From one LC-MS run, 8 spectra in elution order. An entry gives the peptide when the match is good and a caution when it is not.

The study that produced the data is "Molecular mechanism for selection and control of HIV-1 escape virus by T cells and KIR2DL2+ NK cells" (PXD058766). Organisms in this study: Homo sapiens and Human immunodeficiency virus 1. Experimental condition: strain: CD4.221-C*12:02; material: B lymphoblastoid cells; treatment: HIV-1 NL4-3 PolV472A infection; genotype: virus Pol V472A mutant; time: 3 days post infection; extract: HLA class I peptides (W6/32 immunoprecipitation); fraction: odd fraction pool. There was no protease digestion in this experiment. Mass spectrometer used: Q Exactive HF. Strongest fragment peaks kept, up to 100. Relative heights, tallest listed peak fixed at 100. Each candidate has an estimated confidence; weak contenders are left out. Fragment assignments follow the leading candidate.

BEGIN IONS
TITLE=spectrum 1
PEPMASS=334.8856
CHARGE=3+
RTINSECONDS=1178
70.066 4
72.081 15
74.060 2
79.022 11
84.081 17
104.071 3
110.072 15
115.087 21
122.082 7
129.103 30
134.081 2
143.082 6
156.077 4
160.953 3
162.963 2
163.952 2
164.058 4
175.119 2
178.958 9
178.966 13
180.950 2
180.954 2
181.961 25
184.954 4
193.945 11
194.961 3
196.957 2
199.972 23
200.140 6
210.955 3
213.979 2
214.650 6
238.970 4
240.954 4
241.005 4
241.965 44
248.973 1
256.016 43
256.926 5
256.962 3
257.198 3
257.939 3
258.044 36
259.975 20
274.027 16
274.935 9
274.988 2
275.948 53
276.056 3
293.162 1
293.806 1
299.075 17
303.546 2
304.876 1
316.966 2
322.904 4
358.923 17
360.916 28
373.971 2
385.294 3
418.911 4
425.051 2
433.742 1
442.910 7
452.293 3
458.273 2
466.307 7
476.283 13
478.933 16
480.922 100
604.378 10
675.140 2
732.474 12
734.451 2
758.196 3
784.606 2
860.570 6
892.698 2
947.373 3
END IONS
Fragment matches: 72.081 [imm V], 74.060 [imm T], 84.081 [imm K-NH3], 115.087 [a2+], 143.082 [b2+], 200.140 [b4++], 458.273 [y4-H2O+], 466.307 [y8++], 476.283 [y4+], 604.378 [y5+], 732.474 [y6+], 860.570 [y7+]
Leading candidate: AAKKKTRTV (prob. 0.90)
Mass error: +0.4 ppm; Backbone bonds with an ion: 5 of 8; Species: Homo sapiens

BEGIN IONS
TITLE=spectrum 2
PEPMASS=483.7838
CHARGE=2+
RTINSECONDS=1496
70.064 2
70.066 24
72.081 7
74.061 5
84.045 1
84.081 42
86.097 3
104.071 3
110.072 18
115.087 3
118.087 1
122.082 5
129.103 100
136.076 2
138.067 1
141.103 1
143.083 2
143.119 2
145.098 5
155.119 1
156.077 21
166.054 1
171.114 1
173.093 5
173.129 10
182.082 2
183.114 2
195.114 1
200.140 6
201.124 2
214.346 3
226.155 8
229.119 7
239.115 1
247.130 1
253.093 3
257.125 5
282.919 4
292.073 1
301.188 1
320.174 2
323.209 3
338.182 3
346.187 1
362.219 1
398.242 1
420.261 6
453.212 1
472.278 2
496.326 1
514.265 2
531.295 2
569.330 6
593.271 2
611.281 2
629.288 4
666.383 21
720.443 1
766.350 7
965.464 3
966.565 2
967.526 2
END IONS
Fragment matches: 70.066 [imm P], 72.081 [imm V], 74.061 [a1+], 84.045 [imm E-H2O], 84.081 [imm K-NH3], 118.087 [y1+], 145.098 [a2+], 173.093 [b2+], 229.119 [y2-H2O+], 247.130 [y2+], 301.188 [b3+], 323.209 [internal-KPP], 398.242 [b4+], 420.261 [internal-KPPP], 472.278 [y4+], 569.330 [y5+], 666.383 [y6+], 720.443 [b7+], 966.565 [precursor+]
Leading candidate: TAKPPPKEV (prob. 0.99)
Mass error: -1.6 ppm; Backbone bonds with an ion: 6 of 8; Species: Homo sapiens

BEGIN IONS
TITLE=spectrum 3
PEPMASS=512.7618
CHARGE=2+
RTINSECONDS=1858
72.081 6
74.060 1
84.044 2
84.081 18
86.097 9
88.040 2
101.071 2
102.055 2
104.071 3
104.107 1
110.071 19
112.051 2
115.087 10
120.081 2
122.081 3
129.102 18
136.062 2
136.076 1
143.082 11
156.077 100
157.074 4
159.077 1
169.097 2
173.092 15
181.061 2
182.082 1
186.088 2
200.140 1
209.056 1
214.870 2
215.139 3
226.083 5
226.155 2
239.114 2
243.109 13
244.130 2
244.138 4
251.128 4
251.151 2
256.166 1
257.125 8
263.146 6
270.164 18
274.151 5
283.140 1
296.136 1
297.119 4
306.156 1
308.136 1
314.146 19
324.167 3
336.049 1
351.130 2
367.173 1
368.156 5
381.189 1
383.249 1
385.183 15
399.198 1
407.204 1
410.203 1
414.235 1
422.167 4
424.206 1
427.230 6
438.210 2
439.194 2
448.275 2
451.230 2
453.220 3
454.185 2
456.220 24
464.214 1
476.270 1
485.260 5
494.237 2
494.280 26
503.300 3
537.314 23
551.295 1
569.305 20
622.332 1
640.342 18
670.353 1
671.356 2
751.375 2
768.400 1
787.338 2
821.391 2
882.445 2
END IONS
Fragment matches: 74.060 [imm T], 84.044 [imm Q-NH3], 86.097 [imm L/I], 101.071 [imm Q], 110.071 [imm H], 115.087 [a2+], 143.082 [b2+], 156.077 [y1+], 159.077 [internal-GT], 186.088 [internal-AN], 239.114 [b3-H2O+], 243.109 [internal-NQ], 256.166 [internal-ALA], 257.125 [b3+], 296.136 [y3-H2O+], 314.146 [y3+], 367.173 [b4-H2O+], 368.156 [b4-NH3+], 385.183 [b4+], 427.230 [internal-NQAL], 438.210 [b5-H2O+], 439.194 [b5-NH3+], 456.220 [b5+], 551.295 [b6-H2O+], 569.305 [b6+], 622.332 [b7-H2O+], 640.342 [b7+], 751.375 [b9-NH3+], 768.400 [b9+], 882.445 [y9+]
Leading candidate: AANQALAAGTH (prob. 0.99)
Mass error: -0.7 ppm; Backbone bonds with an ion: 9 of 10; Species: Homo sapiens

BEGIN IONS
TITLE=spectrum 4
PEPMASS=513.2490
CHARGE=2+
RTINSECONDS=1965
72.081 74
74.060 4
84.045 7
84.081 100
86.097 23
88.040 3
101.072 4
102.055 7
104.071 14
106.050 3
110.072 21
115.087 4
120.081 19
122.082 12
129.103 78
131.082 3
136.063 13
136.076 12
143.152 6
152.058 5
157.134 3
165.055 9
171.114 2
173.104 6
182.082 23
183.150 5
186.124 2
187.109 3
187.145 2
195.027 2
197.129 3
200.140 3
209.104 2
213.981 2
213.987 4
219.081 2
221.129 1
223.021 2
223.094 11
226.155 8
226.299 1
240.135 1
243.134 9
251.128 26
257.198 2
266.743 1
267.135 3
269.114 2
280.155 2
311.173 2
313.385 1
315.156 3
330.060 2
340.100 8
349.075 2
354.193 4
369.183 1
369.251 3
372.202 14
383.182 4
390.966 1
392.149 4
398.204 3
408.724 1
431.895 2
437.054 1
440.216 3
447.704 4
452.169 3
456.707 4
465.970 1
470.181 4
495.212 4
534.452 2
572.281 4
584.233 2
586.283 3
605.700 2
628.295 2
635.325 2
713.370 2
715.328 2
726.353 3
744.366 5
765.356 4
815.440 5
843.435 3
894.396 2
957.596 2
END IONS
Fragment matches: 74.060 [imm T], 84.045 [a1+], 84.081 [imm K-NH3], 86.097 [imm L/I], 101.072 [imm Q], 102.055 [imm E], 110.072 [imm H], 243.134 [y2-H2O+], 311.173 [b3+], 383.182 [b7++], 398.204 [y3+], 440.216 [b4+], 447.704 [b8++], 586.283 [y5+], 628.295 [b6+], 715.328 [y6+], 765.356 [b7+], 894.396 [b8+]
Leading candidate: (pyro)-QAKETSHEL (prob. 0.90)
Mass error: +0.9 ppm; Backbone bonds with an ion: 5 of 8; Species: Homo sapiens

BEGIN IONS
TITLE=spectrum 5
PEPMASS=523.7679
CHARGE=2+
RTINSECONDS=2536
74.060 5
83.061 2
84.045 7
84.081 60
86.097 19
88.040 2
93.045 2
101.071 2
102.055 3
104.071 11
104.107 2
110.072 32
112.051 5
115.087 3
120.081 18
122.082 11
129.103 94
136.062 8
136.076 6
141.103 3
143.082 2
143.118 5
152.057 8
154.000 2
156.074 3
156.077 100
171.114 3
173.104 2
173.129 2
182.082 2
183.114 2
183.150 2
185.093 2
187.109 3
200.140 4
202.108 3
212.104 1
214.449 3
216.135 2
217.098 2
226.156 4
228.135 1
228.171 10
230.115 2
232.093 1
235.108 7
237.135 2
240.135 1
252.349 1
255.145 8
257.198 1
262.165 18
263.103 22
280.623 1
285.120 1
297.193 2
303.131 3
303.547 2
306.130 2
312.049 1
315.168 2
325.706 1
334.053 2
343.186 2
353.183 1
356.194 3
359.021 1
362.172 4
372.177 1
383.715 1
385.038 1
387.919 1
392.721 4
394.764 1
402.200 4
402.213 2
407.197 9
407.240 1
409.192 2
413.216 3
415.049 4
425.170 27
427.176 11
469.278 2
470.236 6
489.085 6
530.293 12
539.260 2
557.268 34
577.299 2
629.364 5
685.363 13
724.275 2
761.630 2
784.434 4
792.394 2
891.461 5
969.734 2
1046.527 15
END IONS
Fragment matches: 84.081 [imm K-NH3], 88.040 [imm D], 110.072 [imm H], 120.081 [imm F], 156.077 [y1+], 232.093 [internal-SGS], 235.108 [a2+], 237.135 [y2-H2O+], 255.145 [y2+], 263.103 [b2+], 303.131 [internal-SGSA], 315.168 [internal-GSAV], 343.186 [y7++], 362.172 [b3+], 383.715 [y8-H2O++], 392.721 [y8++], 413.216 [y4+], 470.236 [y5+], 539.260 [y6-H2O+], 557.268 [y6+], 577.299 [b5+], 685.363 [y7+], 784.434 [y8+], 792.394 [b8+], 891.461 [b9+], 1046.527 [precursor+]
Leading candidate: FDVKSGSAVH (prob. 0.99)
Mass error: +1.9 ppm; Backbone bonds with an ion: 7 of 9; Species: Homo sapiens

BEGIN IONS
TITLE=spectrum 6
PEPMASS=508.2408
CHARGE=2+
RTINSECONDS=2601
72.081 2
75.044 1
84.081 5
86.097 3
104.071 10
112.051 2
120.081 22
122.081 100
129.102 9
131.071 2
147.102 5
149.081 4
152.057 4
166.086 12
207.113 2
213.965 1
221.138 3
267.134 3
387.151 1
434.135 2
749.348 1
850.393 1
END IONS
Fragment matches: 84.081 [imm K-NH3], 120.081 [imm F], 166.086 [y1+], 207.113 [a2+], 267.134 [y2+], 387.151 [internal-PSSD], 749.348 [b7+], 850.393 [b8+]
Leading candidate: FSKPSSDTF (prob. 0.80)

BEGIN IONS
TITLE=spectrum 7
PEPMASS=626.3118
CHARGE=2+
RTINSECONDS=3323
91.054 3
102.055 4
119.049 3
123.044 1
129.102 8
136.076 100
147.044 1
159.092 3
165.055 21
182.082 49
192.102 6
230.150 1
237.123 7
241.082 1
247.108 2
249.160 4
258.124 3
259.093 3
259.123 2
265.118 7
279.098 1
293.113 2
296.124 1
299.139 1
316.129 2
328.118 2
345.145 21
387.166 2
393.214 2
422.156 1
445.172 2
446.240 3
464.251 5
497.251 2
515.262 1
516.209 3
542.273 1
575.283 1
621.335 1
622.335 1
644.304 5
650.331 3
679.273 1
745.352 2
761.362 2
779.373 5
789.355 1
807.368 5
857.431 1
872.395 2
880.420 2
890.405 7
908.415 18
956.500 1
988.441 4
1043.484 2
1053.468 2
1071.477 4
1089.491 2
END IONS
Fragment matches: 136.076 [imm Y], 182.082 [y1+], 249.160 [a2+], 279.098 [y2-NH3+], 296.124 [y2+], 542.273 [b5+], 857.431 [b8+], 956.500 [b9+]
Leading candidate: YIAGHPAFVNY (prob. 0.90)
Mass error: +0.5 ppm; Backbone bonds with an ion: 4 of 10; Species: Homo sapiens

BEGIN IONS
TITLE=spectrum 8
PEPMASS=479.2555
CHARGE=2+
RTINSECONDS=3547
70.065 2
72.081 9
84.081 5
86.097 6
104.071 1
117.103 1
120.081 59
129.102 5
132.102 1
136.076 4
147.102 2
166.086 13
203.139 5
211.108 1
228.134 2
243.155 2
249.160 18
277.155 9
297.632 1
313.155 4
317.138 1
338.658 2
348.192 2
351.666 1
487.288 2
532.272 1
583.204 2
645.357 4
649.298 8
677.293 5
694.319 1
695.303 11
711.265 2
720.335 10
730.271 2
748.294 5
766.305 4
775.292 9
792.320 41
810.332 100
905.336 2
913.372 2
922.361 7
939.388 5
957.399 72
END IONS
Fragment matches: 84.081 [imm K-NH3], 86.097 [imm L/I], 120.081 [imm F], 166.086 [y1+], 313.155 [y2+], 532.272 [b6+], 645.357 [b7+]
Leading candidate: SAKSSALFF (prob. 0.60)